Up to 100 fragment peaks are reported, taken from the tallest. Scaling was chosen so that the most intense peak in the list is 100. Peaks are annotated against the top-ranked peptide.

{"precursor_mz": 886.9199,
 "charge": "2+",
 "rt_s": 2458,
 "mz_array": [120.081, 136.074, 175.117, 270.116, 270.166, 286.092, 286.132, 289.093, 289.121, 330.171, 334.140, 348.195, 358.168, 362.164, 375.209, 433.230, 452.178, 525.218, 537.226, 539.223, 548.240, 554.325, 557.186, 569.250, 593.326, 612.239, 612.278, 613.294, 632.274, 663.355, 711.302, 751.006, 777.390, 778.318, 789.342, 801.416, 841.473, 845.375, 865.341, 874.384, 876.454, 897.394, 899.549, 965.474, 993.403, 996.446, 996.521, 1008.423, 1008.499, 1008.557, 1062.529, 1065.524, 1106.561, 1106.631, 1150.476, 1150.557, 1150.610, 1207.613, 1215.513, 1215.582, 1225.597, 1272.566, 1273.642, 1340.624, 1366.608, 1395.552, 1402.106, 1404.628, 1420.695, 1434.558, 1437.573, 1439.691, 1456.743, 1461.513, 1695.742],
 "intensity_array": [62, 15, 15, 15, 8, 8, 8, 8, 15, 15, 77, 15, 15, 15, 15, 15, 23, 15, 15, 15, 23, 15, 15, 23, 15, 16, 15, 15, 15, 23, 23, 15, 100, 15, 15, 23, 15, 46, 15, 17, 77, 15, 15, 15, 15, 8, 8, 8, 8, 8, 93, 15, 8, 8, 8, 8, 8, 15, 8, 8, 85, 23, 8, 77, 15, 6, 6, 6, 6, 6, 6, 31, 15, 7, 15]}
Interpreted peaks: 663.355 y6 | 777.390 y7 +N | 876.454 y8 +V | 1062.529 y9 +W | 1225.597 y10 +Y | 613.294 y10++ | 1340.624 y11 +D | 1439.691 y12 +V | 334.140 b3 +DAF | 548.240 b5 +VD | 711.302 b6 +Y | 897.394 b7 +W | 996.446 b8 +V | 1207.613 y10-H2O | 1150.476 b10-NH3 | 1395.552 b12-NH3 | 120.081 imm(F) | 136.074 imm(Y)
Proposed peptide: DAFVDYWVNGNMLTK
Probability: 0.99
Calculated mass: 1771.8240 Da; Error: +0.7 ppm; Explained intensity: 49%; Source protein: Serine/threonine protein phosphatase 2A regulatory subunit B''gamma like (CEY00_Acc25350, A0A2R6PYM0); Protein positions: 201-215; Taxon: Actinidia chinensis; Neutral mass: 1771.825 Da; Order taken from the database: D1-F3, G10-K15

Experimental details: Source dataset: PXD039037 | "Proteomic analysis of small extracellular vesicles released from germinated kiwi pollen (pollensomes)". Sample: Actinidia chinensis. The sample: material: extracellular vesicles from pollen; treatment: germinated pollen; medium: germination medium (10% sucrose, boric acid, calcium nitrate). Peptides were generated by digestion with trypsin. The peptides were measured on TripleTOF 6600.